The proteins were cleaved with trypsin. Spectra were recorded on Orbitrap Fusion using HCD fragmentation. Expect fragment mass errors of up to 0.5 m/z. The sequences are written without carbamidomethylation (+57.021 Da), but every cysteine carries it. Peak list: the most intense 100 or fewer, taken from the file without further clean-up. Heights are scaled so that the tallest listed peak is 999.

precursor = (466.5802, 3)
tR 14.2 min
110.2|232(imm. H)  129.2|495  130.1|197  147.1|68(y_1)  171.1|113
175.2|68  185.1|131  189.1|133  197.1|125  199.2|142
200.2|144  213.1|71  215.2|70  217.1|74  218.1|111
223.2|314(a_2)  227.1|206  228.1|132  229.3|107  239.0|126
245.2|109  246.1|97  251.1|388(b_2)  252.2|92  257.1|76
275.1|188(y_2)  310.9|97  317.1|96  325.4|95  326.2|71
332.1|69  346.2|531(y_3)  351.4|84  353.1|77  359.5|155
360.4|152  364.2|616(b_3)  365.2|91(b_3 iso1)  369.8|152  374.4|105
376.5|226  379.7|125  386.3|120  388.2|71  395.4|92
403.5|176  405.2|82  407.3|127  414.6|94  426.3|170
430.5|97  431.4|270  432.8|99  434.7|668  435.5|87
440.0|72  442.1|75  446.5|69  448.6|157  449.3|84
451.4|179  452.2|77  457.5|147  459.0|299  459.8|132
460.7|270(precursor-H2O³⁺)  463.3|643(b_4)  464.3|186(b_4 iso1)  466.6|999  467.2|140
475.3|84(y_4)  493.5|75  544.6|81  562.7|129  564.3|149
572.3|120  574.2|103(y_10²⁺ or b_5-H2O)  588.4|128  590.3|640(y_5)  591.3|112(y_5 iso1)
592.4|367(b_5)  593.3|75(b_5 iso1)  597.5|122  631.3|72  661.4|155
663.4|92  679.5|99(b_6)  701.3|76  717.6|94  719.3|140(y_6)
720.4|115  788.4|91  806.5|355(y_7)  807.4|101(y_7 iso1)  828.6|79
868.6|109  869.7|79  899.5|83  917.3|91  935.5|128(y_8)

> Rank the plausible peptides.
HILVESEDEAKK (99%)

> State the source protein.
Parvulin-like PPIase (KEC54_08565, A0AAX3WLX1), residues 162 to 173; it is shared, with other genes numbering 2.

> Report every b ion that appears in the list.
b2, b3, b4, b5 and b6.

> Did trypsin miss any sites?
The sequence shows 1: after K11.